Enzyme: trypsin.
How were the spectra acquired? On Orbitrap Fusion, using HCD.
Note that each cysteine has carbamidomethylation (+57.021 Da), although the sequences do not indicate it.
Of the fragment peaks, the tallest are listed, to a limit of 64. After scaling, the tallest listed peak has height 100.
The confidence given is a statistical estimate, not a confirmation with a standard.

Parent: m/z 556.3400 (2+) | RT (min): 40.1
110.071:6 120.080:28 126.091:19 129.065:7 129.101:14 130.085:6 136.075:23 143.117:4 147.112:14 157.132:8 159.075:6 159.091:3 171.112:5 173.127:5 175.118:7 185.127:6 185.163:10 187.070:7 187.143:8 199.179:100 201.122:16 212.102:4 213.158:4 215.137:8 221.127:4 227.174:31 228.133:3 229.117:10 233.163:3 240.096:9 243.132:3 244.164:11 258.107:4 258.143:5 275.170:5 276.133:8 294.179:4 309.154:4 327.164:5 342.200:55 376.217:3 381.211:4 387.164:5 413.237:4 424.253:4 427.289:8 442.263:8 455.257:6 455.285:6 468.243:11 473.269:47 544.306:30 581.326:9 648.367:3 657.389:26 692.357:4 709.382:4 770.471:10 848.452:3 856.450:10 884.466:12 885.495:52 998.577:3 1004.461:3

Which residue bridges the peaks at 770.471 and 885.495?
Gap: 115.024 | Match: aspartate (D) | Residue mass: 115.027

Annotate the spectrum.
ion	m/z
y(1) +K	147.11
y(2) +Q	275.17
y(3) +T	376.22
y(4) +P	473.27
y(5) +A	544.31
y(6) +I	657.39
y(7) +I	770.47
y(8) +D	885.50
y(9) +I	998.58
b(2) +LI	227.17
b(3) +D	342.20
b(4) +I	455.29
y(1)-H2O	129.10
y(1)-NH3	130.09
y(2)-NH3	258.14
y(4)-H2O	455.26
a(2)	199.18
a(4)	427.29
int. IA-CO	157.13
int. IA	185.13
int. ID-CO	201.12
int. ID	229.12
int. PTQ-H2O	309.15
int. PTQ	327.16
int. DIIA	413.24

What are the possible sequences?
LIDIIAPTQK
Confidence in the match: very strong, 99%
Alternatives: none